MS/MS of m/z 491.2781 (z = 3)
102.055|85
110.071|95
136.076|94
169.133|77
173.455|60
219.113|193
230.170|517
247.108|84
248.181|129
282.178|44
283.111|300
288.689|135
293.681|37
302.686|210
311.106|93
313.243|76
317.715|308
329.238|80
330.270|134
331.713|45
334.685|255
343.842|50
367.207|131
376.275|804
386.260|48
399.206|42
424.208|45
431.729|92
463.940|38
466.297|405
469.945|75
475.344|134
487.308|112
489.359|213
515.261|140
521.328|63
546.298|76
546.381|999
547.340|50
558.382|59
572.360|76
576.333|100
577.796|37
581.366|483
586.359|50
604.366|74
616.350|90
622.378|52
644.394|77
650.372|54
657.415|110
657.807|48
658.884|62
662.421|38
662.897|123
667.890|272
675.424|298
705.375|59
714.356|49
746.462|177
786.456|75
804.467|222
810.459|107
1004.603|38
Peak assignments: y1 +K[TMT6plex] at 376.275; y2 +I at 489.359; y4 +GE at 675.424; y5 +E at 804.467; b2 +[TMT6plex]-HV at 466.297; b4++ +DS at 334.685; b5++ +E at 399.206; y4-H2O at 657.415; y5-H2O at 786.456; E immonium at 102.055; H immonium at 110.071; intact tag at 230.170
Putative peptide: [TMT6plex]-HVDSEGEIK[TMT6plex]
ID confidence: very likely, 95%
Could also be: -
Mods: a TMT 6/10/11-plex tag on the N-terminus and a TMT 6/10/11-plex tag on K9 | Molecular formula: C58[13C]8H108N14[15N]2O21 | Explained intensity: 33% | Bond coverage: 5 of 8 | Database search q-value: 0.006 | From protein: Biotin--protein ligase (HLCS, P50747) | Location: 406-414 | Neutral mass: 1470.812 Da | Order taken from the database: H1-V2, D3-S4, G6-E7

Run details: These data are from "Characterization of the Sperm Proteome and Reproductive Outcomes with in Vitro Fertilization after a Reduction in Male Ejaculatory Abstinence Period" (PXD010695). Source species: Homo sapiens. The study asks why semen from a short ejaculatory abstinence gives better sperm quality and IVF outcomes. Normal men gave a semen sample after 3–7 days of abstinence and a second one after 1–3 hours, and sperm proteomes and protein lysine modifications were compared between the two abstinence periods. Sample conditions: material: sperm from semen; clinical group: normal. Cleavage enzyme: trypsin. MS2 spectra: HCD, acquired on Orbitrap Fusion.